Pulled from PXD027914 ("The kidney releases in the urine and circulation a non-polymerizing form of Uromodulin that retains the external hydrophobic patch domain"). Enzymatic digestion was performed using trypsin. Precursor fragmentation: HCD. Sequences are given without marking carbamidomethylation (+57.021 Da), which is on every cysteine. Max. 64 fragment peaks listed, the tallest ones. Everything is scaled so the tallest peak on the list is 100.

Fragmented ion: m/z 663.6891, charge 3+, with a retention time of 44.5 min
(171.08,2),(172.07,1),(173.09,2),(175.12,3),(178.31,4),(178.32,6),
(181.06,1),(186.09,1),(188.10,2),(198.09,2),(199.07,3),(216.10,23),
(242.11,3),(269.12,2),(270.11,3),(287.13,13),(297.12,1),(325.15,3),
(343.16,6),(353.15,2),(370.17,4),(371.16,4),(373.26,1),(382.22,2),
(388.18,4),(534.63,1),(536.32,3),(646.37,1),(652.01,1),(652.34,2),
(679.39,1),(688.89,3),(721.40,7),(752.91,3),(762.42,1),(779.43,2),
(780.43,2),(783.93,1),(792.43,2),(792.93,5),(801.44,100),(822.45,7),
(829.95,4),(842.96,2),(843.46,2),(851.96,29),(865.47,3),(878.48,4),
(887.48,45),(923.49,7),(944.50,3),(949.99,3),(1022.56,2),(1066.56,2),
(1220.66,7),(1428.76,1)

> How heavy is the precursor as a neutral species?
The value is 1988.045 Da, the product of (m/z − 1.00728) and 3.

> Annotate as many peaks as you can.
175.12 y1; 373.26 y3; 536.32 y4; 721.40 y6; 822.45 y7; 923.49 y8; 1022.56 y9; 1220.66 y11; 688.89 y12(2+); 752.91 y13(2+); 801.44 y14(2+); 851.96 y15(2+); 887.48 y16(2+); 944.50 y17(2+); 216.10 b2; 287.13 b3; 388.18 b4; 1066.56 b10; 792.43 y14-H2O(2+); 792.93 y14-NH3(2+); 842.96 y15-H2O(2+); 843.46 y15-NH3(2+); 878.48 y16-H2O(2+); 198.09 b2-H2O; 199.07 b2-NH3; 269.12 b3-H2O; 270.11 b3-NH3; 370.17 b4-H2O; 371.16 b4-NH3; 188.10 a2; 173.09 internal AT; 186.09 internal NA; 382.22 internal PQR; 679.39 internal PQRPTV

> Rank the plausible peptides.
TNATPQRPTVTTGQYVVR
Estimated confidence: secure, 99%

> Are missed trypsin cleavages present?
Missed sites: 0.

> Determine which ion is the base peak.
The m/z 801.44 peak is y14(2+), meaning the last 14 residues (PQRPTVTTGQYVVR), charge 2+.

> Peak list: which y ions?
y1, y3, y4, y6, y7, y8, y9, y11, y12, y13, y14, y15, y16 and y17.